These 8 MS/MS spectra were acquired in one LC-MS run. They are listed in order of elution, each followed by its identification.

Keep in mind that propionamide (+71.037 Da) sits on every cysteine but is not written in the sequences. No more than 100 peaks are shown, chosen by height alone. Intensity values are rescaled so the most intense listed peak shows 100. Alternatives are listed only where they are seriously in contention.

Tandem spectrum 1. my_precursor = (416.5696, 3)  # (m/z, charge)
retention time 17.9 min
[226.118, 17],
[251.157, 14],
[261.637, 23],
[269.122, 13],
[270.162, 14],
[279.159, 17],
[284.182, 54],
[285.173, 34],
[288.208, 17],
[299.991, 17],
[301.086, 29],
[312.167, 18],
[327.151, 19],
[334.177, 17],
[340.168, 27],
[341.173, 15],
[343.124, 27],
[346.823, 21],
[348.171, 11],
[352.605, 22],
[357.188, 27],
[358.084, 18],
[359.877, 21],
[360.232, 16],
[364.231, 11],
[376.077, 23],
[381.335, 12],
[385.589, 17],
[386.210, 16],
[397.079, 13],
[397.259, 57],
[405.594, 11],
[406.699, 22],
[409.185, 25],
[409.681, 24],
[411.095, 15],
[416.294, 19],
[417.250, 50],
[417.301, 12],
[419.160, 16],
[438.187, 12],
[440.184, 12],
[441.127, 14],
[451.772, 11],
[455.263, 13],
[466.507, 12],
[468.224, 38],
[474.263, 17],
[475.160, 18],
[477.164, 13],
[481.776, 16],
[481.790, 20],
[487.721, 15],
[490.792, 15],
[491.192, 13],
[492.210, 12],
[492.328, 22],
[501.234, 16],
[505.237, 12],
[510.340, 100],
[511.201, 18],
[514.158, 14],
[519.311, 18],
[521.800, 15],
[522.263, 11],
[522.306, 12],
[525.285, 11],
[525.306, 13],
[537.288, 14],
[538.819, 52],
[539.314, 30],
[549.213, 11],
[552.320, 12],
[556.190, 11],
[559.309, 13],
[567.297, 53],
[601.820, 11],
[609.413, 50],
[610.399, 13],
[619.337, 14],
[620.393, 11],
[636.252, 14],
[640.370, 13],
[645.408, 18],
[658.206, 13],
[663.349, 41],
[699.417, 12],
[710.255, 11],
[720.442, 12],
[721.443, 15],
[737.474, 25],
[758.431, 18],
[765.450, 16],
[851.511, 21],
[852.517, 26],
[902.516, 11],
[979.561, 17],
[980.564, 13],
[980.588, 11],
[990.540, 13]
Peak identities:
- y4, 510.340
- y3, 397.259
- y9(2+), 538.819
- y5, 609.413
- y6, 737.474
- y4-H2O, 492.328
- y7, 851.511
- y8, 979.561
- y8-NH3(2+), 481.776
- b3, 269.122
- y8 M+1, 980.564
- y6-NH3, 720.442
Suggested sequence: GNPQNQVLLHK
Assignment confidence: very high
Modified residues: none
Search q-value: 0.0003
Taxon: Homo sapiens

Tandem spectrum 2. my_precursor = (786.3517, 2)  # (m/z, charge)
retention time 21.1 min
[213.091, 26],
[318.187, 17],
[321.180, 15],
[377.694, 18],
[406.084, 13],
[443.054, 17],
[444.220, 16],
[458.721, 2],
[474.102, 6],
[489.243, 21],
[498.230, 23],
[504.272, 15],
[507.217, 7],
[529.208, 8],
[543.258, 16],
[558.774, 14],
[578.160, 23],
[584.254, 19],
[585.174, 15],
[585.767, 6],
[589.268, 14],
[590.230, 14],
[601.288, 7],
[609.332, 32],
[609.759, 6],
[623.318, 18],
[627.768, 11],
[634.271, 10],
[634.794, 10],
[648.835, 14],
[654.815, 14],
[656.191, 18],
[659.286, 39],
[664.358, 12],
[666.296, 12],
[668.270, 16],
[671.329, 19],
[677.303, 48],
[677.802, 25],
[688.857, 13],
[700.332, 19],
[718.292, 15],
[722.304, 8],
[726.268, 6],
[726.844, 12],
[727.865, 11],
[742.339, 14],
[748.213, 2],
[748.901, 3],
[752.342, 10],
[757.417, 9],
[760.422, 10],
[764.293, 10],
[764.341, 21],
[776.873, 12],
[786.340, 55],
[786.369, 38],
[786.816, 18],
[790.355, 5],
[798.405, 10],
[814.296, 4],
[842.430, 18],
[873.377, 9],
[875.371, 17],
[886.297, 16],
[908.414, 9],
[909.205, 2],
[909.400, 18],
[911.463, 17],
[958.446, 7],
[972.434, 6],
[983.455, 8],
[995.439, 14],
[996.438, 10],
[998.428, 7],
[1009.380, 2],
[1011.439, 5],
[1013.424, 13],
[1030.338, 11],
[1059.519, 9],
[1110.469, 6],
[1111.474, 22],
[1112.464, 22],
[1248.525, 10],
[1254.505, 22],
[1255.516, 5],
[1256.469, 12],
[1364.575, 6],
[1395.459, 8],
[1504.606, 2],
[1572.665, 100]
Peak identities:
- y15(2+), 677.303
- y15(2+) M+1, 677.802
- y11(2+), 498.230
- y14, 1254.505
- y8, 764.341
- y5, 489.243
- b3, 318.187
- b5-H2O, 444.220
- y11, 995.439
- y14(2+), 627.768
- y11 M+1, 996.438
- y10, 908.414
- y12, 1110.469
- b9-H2O, 790.355
- y14 M+1, 1255.516
Suggested sequence: AFVGSDSGSSSTGDAAR
Assignment confidence: high
Modified residues: none
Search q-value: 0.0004
Taxon: Homo sapiens

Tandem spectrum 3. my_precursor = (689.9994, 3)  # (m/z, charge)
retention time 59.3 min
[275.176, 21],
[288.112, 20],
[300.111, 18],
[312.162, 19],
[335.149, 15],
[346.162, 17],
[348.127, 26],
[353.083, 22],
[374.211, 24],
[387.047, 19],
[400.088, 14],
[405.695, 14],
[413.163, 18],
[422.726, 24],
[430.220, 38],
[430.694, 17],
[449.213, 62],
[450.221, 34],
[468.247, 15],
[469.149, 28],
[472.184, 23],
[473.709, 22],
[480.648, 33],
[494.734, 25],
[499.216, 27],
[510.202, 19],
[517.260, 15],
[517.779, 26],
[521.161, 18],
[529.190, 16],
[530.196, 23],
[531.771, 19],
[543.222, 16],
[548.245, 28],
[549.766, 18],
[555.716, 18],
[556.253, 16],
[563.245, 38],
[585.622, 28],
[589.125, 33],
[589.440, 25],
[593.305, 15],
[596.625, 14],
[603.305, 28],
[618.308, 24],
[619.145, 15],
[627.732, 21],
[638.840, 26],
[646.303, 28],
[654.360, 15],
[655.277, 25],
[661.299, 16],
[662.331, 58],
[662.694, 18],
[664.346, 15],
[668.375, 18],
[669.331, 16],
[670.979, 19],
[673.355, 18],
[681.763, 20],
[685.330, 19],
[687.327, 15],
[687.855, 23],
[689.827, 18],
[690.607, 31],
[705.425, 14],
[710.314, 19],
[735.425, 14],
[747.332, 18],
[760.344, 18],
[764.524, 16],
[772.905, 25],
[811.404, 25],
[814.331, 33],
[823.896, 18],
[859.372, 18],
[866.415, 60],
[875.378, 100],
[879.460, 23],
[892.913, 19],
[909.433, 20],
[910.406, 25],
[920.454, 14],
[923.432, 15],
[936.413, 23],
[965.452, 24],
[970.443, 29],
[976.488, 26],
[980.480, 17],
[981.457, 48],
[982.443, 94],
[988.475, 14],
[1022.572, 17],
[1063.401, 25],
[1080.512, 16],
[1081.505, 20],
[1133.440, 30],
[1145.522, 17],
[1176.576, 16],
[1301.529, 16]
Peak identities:
- b9, 875.378
- y3, 449.213
- y7, 866.415
- y5, 662.331
- y8, 981.457
- y18(2+), 970.443
- y2, 275.176
- b3-NH3, 312.162
- y10-NH3, 1176.576
- y9, 1080.512
- b10, 988.475
Suggested sequence: QTVTGGDSEIVDGFNVCQK
Assignment confidence: high
Modified residues: only the fixed ones
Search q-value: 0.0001
Taxon: Homo sapiens

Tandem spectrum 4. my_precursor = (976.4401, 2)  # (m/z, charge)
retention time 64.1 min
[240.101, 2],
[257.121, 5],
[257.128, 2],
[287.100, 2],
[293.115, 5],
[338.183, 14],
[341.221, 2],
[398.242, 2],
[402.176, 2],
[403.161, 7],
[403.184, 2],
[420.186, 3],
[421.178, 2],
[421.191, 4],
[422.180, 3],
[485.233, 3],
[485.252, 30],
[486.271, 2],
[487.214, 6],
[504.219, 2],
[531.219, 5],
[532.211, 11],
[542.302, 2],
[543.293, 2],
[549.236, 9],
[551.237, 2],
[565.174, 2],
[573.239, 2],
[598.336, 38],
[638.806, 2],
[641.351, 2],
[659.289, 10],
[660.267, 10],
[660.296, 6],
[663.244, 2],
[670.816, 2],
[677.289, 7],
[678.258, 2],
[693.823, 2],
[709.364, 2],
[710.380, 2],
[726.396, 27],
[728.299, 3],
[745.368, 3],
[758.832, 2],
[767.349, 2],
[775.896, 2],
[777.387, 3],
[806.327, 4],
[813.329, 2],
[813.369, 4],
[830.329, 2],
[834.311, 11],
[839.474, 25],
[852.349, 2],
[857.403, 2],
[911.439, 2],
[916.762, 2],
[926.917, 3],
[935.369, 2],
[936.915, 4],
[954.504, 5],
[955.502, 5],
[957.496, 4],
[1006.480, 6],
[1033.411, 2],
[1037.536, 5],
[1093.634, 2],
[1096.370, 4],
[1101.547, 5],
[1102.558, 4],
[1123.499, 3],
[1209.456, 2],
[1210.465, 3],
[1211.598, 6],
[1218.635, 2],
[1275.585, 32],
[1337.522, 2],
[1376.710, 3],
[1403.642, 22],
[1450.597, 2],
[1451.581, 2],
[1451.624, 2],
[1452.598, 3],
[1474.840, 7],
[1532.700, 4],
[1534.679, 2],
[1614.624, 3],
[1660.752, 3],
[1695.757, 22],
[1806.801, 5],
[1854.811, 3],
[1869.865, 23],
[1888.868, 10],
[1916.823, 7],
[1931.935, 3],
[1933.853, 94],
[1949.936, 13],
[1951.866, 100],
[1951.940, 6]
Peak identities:
- precursor, 1951.866
- y4, 598.336
- y9, 1275.585
- y3, 485.252
- y5, 726.396
- y6, 839.474
- y12, 1695.757
- y10, 1403.642
- y2, 338.183
- b4-NH3, 532.211
- b6-NH3, 834.311
- b5-H2O, 659.289
- b5-NH3, 660.267
- b4, 549.236
- b3-NH3, 403.161
- b5, 677.289
- y9-CH4SO, 1211.598
- b5-H2O M+1, 660.296
- b4-H2O, 531.219
- y8, 1101.547
- y7 M+1, 955.502
- y7, 954.504
- YE internal, 293.115
- b2, 257.121
- y13-NH3, 1806.801
- y8 M+1, 1102.558
- b8-NH3, 1096.370
- y11, 1532.700
- b9-NH3 M+1, 1210.465
- b3, 420.186
- b11-NH3, 1450.597
- b9-NH3, 1209.456
- QCM[+15.9949]D internal, 565.174
- b10-NH3, 1337.522
- b3-H2O, 402.176
- b2-NH3, 240.101
- y10-NH3(2+), 693.823
- y5-NH3, 709.364
Suggested sequence: QQYEQCM[+15.9949]DLQLFYR
Assignment confidence: very high
Modified residues: oxidation on M7
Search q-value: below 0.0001
Taxon: Homo sapiens

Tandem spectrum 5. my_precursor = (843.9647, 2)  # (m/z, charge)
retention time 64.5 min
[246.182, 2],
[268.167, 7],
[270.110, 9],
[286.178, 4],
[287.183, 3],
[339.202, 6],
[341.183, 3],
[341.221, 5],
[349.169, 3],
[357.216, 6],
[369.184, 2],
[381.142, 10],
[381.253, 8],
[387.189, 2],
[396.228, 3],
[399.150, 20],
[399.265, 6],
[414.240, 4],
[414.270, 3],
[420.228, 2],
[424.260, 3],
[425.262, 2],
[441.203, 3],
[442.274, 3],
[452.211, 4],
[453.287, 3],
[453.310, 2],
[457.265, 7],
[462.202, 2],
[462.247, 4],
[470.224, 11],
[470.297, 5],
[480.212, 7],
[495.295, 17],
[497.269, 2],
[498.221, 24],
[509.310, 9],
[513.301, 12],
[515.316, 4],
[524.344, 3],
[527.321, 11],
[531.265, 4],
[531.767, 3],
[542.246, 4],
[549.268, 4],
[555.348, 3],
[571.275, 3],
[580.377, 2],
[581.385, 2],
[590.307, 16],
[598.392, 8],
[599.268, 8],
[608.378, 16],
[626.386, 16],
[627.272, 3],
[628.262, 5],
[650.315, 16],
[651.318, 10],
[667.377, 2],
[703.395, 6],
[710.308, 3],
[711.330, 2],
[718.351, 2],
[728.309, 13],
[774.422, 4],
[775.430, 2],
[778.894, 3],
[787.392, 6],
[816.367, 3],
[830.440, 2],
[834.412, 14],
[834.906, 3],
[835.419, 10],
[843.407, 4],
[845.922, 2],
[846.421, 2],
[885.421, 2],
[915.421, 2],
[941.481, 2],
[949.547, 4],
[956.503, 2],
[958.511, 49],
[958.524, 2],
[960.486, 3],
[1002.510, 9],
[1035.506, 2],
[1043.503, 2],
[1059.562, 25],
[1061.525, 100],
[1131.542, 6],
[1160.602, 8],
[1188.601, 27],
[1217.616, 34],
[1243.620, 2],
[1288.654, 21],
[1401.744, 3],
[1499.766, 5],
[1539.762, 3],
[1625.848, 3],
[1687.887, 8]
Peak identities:
- y9, 1061.525
- y11, 1217.616
- y12, 1288.654
- y5, 650.315
- b7, 626.386
- b7-H2O, 608.378
- b6, 527.321
- y5 M+1, 651.318
- b6-H2O, 509.310
- b4-H2O, 381.253
- a7, 598.392
- y10, 1160.602
- b3-H2O, 268.167
- b4, 399.265
- b5, 470.297
- b3, 286.178
- y9(2+), 531.265
- y4, 549.268
- y13, 1401.744
- y9(2+) M+1, 531.767
- y9-H2O, 1043.503
- y3, 420.228
- y2, 246.182
Suggested sequence: AITIAGVPQSVTECVK
Assignment confidence: very high
Modified residues: only the fixed ones
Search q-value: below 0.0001
Taxon: Homo sapiens

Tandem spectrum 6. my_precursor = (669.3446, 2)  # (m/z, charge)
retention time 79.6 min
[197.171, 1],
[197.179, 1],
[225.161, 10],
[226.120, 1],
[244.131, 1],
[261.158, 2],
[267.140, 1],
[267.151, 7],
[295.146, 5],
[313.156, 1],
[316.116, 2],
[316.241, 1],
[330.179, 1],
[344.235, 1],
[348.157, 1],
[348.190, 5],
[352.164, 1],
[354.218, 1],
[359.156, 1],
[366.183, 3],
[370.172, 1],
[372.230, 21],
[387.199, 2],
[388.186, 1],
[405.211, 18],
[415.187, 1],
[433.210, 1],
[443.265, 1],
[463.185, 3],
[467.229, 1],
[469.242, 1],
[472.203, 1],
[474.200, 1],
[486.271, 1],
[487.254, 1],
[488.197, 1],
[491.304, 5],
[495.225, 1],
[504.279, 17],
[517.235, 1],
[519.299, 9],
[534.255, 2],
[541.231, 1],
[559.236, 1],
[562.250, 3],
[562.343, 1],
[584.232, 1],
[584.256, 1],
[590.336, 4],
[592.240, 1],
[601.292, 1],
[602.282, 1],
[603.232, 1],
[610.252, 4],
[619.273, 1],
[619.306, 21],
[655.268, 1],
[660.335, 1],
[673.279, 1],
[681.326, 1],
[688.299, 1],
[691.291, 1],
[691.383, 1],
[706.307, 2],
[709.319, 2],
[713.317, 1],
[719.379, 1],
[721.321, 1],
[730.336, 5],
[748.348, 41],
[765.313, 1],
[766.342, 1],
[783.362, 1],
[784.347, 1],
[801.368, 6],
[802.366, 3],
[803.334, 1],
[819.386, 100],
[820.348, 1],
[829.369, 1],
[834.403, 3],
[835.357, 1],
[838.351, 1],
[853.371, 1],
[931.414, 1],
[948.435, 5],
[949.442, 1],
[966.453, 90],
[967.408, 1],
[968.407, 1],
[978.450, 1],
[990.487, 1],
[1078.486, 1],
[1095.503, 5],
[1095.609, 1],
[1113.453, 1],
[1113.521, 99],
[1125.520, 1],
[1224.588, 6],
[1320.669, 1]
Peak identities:
- y5, 619.306
- y3, 405.211
- y4, 504.279
- b8, 834.403
- y3-H2O, 387.199
- b2, 261.158
- b5, 534.255
- y5-H2O, 601.292
- b7, 719.379
- y5-NH3, 602.282
- y4-NH3, 487.254
- y4-H2O, 486.271
- y3-NH3, 388.186
- precursor-H2O(2+), 660.335
- a7, 691.383
Suggested sequence: FLESGGKDVETR
Assignment confidence: high
Modified residues: none
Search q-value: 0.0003
Taxon: Homo sapiens

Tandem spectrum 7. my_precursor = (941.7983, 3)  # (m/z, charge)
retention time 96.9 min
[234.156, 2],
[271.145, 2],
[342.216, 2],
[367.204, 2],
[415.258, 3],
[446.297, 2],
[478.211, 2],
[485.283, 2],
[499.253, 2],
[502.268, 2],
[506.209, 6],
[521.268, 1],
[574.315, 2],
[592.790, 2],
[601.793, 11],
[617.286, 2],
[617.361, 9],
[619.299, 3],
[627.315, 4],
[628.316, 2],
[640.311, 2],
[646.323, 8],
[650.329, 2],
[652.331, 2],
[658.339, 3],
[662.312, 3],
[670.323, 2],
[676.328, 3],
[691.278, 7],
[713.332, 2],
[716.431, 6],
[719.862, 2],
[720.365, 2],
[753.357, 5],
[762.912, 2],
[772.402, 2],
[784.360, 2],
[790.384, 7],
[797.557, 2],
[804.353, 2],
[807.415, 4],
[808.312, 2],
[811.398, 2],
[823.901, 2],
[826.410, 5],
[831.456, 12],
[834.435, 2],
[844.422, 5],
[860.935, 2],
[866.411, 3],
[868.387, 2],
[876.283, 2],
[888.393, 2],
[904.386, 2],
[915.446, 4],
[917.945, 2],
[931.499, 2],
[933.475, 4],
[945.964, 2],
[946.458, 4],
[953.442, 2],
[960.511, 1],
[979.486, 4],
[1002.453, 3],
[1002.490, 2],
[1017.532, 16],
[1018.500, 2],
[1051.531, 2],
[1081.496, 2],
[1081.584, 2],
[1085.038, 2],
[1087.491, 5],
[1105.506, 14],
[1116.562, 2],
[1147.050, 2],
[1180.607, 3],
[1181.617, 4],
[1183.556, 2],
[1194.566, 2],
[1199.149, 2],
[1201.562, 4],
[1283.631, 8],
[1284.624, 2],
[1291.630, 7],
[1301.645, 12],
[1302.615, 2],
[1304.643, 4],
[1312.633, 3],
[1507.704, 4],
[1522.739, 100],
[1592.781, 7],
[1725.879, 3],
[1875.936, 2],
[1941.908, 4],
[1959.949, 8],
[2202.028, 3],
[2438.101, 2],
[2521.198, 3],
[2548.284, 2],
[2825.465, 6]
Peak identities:
- y13, 1522.739
- y9, 1017.532
- b11, 1105.506
- b13, 1301.645
- y8, 831.456
- y6, 617.361
- b13-H2O, 1283.631
- y7, 716.431
- PNMY internal, 506.209
- y13-NH3(2+), 753.357
- b11-H2O, 1087.491
- b8-H2O, 844.422
- y10 M+1, 1181.617
- b9-H2O, 915.446
- b9, 933.475
- b6, 676.328
- y10, 1180.607
- b4, 415.258
- y12(2+), 713.332
- b13-H2O M+1, 1284.624
- y14(2+), 811.398
- y4, 446.297
- y17(2+), 945.964
Suggested sequence: SITLSCSVAGDPVPNMYWDVGNLVSK
Assignment confidence: very high
Modified residues: only the fixed ones
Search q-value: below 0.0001
Taxon: Homo sapiens

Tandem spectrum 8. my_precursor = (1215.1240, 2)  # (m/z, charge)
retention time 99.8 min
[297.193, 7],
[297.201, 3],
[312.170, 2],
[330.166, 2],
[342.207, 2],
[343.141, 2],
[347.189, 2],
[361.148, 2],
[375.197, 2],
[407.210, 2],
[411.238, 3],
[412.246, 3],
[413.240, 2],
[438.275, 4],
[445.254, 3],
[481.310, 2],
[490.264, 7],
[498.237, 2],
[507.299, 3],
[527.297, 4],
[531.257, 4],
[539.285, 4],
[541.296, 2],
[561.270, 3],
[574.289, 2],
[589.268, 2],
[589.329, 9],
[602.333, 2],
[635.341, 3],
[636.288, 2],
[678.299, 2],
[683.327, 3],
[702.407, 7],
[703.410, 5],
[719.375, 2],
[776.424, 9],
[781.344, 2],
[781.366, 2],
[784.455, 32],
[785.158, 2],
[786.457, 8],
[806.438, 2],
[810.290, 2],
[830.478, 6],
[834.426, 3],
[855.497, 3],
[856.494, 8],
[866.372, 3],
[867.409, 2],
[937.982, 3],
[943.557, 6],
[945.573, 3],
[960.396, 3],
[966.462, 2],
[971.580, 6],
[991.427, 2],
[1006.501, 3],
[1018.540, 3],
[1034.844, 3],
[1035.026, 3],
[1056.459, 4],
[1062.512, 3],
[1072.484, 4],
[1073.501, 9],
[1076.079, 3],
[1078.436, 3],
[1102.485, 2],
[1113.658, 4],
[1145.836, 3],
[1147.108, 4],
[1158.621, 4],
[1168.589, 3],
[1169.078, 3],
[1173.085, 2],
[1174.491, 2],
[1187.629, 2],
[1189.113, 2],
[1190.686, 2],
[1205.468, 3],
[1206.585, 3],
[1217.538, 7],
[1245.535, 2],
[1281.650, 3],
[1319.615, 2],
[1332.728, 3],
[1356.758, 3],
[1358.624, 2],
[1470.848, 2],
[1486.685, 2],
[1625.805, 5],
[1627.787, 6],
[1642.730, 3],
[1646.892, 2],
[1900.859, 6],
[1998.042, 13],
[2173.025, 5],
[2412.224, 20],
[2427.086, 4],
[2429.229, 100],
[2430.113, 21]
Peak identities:
- precursor, 2429.229
- y5, 589.329
- b9, 1073.501
- y4, 490.264
- y6, 702.407
- y8, 943.557
- y7, 830.478
- y6 M+1, 703.410
- y10, 1113.658
- b9-NH3, 1056.459
- b8, 960.396
- precursor-NH3(2+), 1206.585
- y13, 1356.758
- b11, 1245.535
- b14, 1486.685
- a3, 330.166
Suggested sequence: ELDLSNNCLGDAGILQLVESVR
Assignment confidence: high
Modified residues: only the fixed ones
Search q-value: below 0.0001
Taxon: Homo sapiens

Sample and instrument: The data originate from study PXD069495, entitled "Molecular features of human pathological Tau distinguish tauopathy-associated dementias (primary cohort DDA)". Sample origin: Homo sapiens. Recorded for this sample: material: cerebral cortex; clinical group: Alzheimer disease; extract: sarkosyl-insoluble fraction. Digested with trypsin. Note that the instrument was timsTOF Pro.